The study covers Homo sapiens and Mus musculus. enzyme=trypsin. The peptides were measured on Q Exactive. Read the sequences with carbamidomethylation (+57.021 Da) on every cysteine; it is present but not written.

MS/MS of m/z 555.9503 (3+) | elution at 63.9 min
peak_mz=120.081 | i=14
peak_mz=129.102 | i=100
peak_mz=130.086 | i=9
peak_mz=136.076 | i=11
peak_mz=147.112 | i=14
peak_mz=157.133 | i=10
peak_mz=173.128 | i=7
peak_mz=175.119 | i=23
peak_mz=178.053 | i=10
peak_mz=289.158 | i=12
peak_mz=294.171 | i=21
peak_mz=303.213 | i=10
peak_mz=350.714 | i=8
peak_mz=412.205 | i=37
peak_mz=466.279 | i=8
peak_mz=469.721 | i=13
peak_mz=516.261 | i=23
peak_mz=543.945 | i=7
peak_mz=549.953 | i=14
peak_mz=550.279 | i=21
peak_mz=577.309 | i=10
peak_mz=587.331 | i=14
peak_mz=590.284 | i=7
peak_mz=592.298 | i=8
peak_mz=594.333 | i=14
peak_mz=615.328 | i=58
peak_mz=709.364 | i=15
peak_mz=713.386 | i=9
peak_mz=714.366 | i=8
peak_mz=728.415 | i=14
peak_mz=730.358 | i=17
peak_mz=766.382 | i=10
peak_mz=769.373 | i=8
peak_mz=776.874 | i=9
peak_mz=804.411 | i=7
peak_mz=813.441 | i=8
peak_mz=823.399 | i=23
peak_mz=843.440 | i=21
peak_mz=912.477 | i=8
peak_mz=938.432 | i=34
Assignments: y1 +K at 147.112, y2 +R at 303.213, y3 +Y at 466.279, y4 +Q at 594.333, y5 +D at 709.364, y6 +G at 766.382, y7 +G at 823.399, y7++ at 412.205, y8 +D at 938.432, y8++ at 469.721, y13++ at 776.874, b4 at 516.261, b5 +V at 615.328, b6 +I at 728.415, b7 +D at 843.440, y1-H2O at 129.102, y1-NH3 at 130.086, y4-NH3 at 577.309, y4-NH3++ at 289.158, a5 at 587.331, prec-H2O+++ at 549.953, prec-NH3+++ at 550.279, immonium Y at 136.076
Peptide call: IMRDVIDGGDQYRK [almost certain, 99%]
Modified residues: none
Molecular formula: C70H116N22O23S
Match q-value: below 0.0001
Organism: Homo sapiens
Observed mass: 1664.829 Da